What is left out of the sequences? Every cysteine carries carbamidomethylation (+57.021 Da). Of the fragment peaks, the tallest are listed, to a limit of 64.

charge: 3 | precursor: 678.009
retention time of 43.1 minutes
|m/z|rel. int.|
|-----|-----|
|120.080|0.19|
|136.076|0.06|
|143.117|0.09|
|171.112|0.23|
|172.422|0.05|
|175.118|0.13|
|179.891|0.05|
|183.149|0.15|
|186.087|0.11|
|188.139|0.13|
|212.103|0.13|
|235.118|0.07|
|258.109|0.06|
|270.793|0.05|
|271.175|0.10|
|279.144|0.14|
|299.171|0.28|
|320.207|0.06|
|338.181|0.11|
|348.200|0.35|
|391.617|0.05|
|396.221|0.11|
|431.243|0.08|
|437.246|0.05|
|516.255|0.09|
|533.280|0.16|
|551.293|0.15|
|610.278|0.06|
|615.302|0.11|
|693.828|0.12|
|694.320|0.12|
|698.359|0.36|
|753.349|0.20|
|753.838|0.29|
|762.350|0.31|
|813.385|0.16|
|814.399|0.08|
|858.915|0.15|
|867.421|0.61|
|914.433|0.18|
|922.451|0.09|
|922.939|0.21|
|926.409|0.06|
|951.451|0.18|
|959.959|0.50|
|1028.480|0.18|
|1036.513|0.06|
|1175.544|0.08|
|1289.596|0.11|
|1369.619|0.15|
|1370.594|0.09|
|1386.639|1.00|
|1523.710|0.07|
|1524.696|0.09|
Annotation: y_1 (175.118), y_2 (338.181), y_3 (437.246), y_4 (551.293), y_5 (698.359), y_6 (813.385), y_7 (914.433), y_8 (1028.480), y_9 (1175.544), y_10 (1289.596), y_11 (1386.639), y_11 2+ (693.828), y_12 (1523.710), y_12 2+ (762.350), y_14 2+ (867.421), y_16 2+ (959.959), b_2 (171.112), b_3 (299.171), b_4 (396.221), y_4-H2O (533.280), y_11-NH3 (1369.619), y_12-H2O 2+ (753.349), y_12-NH3 2+ (753.838), y_14-NH3 2+ (858.915), y_15-H2O 2+ (922.451), y_15-NH3 2+ (922.939), y_16-NH3 2+ (951.451), a_2 (143.117), a_3 (271.175), int GQ (186.087), int PN (212.103), int HP (235.118), int PIH (348.200), F immonium (120.080), Y immonium (136.076)
Best match: IGQPIHPNFNTDFNVYR (99%)
Modified residues: none; Intensity explained: 82%; Bonds covered: 16 of 16; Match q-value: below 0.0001; Protein match: CRAL-TRIO domain-containing protein (C11H1.9, Q5WRP2); Species: Caenorhabditis elegans; Neutral mass: 2031.005 Da

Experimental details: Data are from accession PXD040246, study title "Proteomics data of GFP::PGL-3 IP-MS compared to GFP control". Sample organism: Caenorhabditis elegans. Conditions of this sample: material: embryos; treatment: heat stress (26 °C); extract: GFP-Trap immunoprecipitation. Proteins were cut into peptides with trypsin. Measured on Orbitrap Exploris 480 (HCD).